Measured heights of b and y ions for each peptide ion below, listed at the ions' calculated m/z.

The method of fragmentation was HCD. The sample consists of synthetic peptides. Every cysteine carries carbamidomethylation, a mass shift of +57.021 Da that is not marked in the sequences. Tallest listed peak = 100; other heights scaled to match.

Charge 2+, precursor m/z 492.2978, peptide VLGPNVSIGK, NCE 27
147.113 1 y1
204.134 5 y2
213.160 37 b2
270.181 7 b3
309.184 1 y6(2+)
317.218 2 y3
357.711 18 y7(2+)
367.234 1 b4
386.222 25 y8(2+)
404.250 9 y4
442.764 17 y9(2+)
481.277 1 b5
503.319 3 y5
580.345 1 b6
617.362 4 y6
667.377 1 b7
714.414 13 y7
771.436 100 y8
780.461 1 b8
837.483 1 b9
884.520 10 y9

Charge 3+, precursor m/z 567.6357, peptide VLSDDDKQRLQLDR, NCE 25
175.119 9 y1
213.160 21 b2
300.192 1 b3
415.219 1 b4
528.817 5 y8(2+)
529.267 1 b9(2+)
530.246 1 b5
586.331 3 y9(2+)
643.844 8 y10(2+)
644.373 7 y5
701.358 8 y11(2+)
744.874 100 y12(2+)
763.894 5 b13(2+)
801.416 12 y13(2+)

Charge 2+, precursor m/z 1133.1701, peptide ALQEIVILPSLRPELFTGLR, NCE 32
175.119 81 y1
185.128 17 b2
313.187 42 b3
442.230 100 b4
555.314 79 b5
654.382 77 b6
693.399 33 y12(2+)
706.425 47 y6
749.941 12 y13(2+)
767.466 46 b7
806.483 16 y14(2+)
880.550 12 b8
912.559 51 y16(2+)
932.520 47 y8
1041.109 17 y18(2+)
1333.820 19 b12
1385.790 24 y12
1498.874 12 y13

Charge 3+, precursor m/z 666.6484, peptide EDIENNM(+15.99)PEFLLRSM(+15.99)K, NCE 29
147.113 20 y1
245.077 69 b2
294.148 18 y2
358.161 8 b3
381.180 11 y3
382.228 7 y6(2+)
455.763 9 y7(2+)
568.810 100 y9(2+)
642.328 36 y10(2+)
650.365 20 y5
699.349 37 y11(2+)
756.371 84 y12(2+)
763.449 18 y6
820.892 76 y13(2+)
877.434 28 y14(2+)
910.518 24 y7
934.948 10 y15(2+)
1039.560 8 y8
1136.613 66 y9

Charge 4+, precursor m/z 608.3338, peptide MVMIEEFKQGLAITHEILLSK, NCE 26
147.113 2 y1
231.116 25 b2
234.145 4 y2
362.157 3 b3
420.253 2 y7(2+)
470.777 2 y8(2+)
527.319 2 y9(2+)
562.837 4 y10(2+)
566.670 2 y15(3+)
609.684 3 y16(3+)
619.379 1 y11(2+)
647.890 1 y12(2+)
652.698 10 y17(3+)
690.393 16 y18(3+)
702.440 2 y6
711.919 1 y13(2+)
734.073 100 y19(3+)
767.096 27 y20(3+)
775.967 1 y14(2+)
839.499 2 y7
849.501 2 y15(2+)
914.022 3 y16(2+)
940.546 2 y8
978.544 9 y17(2+)
1035.086 2 y18(2+)
1053.630 1 y9

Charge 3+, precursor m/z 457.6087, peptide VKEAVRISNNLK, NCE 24
147.113 2 y1
228.171 5 b2
260.197 1 y2
342.214 1 b6(2+)
357.213 1 b3
422.754 1 y7(2+)
428.250 1 b4
472.288 1 y8(2+)
488.283 1 y4
499.293 1 b9(2+)
507.806 9 y9(2+)
556.315 4 b10(2+)
572.328 100 y10(2+)
575.315 1 y5
612.857 2 b11(2+)
636.375 32 y11(2+)
688.399 1 y6
1111.622 1 b10

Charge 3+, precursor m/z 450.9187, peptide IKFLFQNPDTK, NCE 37
147.113 100 y1
230.624 16 y4(2+)
242.186 22 b2
248.160 77 y2
363.187 20 y3
389.255 26 b3
460.240 77 y4
574.283 10 y5
649.407 4 b5
702.342 6 y6
849.410 5 y7

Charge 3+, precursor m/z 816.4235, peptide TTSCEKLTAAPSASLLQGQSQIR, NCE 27
175.119 10 y1
203.103 5 b2
288.203 10 y2
408.720 4 y7(2+)
416.262 7 y3
450.165 1 b4
461.221 1 b8(2+)
465.262 9 y8(2+)
496.740 2 b9(2+)
503.294 20 y4
521.804 1 y9(2+)
532.258 5 b10(2+)
565.320 1 y10(2+)
579.208 2 b5
580.784 3 b11(2+)
624.300 6 b12(2+)
631.352 13 y5
659.819 6 b13(2+)
688.374 87 y6
692.881 19 y13(2+)
703.335 14 b14(2+)
707.303 2 b6
728.399 3 y14(2+)
759.877 4 b15(2+)
816.419 100 b16(2+)
816.432 100 y7
820.387 5 b7
880.448 2 b17(2+)
908.959 2 b18(2+)
921.435 5 b8
929.516 52 y8
992.472 10 b9
1042.600 8 y9
1063.509 44 b10
1123.084 1 y21(2+)
1129.632 10 y10
1200.670 2 y11
1247.594 2 b12
1287.702 3 y12
1318.631 2 b13
1384.754 5 y13
1405.663 3 b14
1518.747 3 b15

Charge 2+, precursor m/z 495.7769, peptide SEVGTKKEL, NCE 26
217.082 75 b2
316.150 16 b3
387.740 100 y7(2+)
430.230 13 b8(2+)
452.261 13 y8(2+)
675.404 73 y6
730.409 13 b7
774.472 53 y7